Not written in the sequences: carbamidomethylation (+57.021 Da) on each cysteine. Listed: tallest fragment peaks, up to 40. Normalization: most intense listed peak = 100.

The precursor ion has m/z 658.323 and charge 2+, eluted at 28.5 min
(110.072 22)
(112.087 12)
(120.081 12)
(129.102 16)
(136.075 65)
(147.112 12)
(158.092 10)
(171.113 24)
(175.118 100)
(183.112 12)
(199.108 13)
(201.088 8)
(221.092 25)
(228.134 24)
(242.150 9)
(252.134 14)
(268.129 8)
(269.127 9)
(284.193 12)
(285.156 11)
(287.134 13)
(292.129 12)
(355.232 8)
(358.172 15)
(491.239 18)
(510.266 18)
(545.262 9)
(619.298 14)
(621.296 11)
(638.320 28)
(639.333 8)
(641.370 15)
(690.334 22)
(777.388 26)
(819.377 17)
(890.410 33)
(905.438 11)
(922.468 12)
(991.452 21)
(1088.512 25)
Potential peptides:
#1 INPTAEAQGGAMR, 99%
Elemental formula: C53H90N18O19S
Matched intensity: 39%
Organism: Nitrospira moscoviensis
Neutral mass: 1314.631 Da
Order not fixed by the main ion series: I1-N2, G9-M12
Fragment assignments: 175.118 -> y1, 890.410 -> y9, 1088.512 -> y11, 228.134 -> b2, 690.334 -> y7, 991.452 -> y10, 491.239 -> y5, 819.377 -> y8, 619.298 -> y6, 112.087 -> immonium R-NH3, 158.092 -> y1-NH3

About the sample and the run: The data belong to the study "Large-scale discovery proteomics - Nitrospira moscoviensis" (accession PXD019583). The sample comes from Nitrospira moscoviensis. Recorded for this sample: run type: fraction series; strain: M-1; genome: NZ_CP011801.1; material: cells; medium: NOB mineral salts medium with nitrite; setting: membrane bioreactor, steady state; extract: soluble protein fraction, high pH reversed-phase fractionated; fraction: high pH fraction 3. For digestion, trypsin was used. Acquired on Q Exactive.